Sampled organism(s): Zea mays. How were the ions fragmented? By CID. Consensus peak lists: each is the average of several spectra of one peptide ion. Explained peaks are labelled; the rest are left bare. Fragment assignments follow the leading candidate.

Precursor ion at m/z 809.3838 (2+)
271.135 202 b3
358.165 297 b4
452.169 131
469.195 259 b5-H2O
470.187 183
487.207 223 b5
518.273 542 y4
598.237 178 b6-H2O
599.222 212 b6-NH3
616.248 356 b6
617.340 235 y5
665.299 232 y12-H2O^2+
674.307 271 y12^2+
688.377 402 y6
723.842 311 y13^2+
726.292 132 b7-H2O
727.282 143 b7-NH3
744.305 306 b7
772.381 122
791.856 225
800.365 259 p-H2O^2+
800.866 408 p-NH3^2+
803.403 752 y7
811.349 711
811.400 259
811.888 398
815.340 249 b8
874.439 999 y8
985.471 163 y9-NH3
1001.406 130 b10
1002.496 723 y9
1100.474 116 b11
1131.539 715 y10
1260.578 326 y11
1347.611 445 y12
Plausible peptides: {"GNVSEEQADAVEELK": 0.99}
Modifications: none
Formula: C66H108N18O29
Monoisotopic mass: 1616.7530 Da
Explained intensity: 83%
Cleavages seen: 10 of 14